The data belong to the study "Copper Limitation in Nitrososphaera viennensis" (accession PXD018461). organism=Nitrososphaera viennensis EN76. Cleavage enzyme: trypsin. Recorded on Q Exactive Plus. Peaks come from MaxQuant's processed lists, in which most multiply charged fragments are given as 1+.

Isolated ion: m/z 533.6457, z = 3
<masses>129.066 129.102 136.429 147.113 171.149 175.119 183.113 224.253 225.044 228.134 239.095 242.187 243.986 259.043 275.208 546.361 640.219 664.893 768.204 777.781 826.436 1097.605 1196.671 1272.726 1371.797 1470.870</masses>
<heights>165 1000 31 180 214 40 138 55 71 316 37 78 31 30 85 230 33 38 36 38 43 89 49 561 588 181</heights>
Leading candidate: GAVVNERDLVSALKK
Confidence in the match: very likely
Calculated mass: 1597.9152 Da; Bonds covered: 6 of 14; Species: Nitrososphaera viennensis; Observed mass: 1597.915 Da; Order taken from the database: G1-A2, N5-V10, S11-L13
Annotation:
  129.07 b2
  129.10 y1-H2O
  147.11 y1
  228.13 b3
  242.19 int. LK
  275.21 y2
  546.36 y5
  1272.73 y11
  1371.80 y12
  1470.87 y13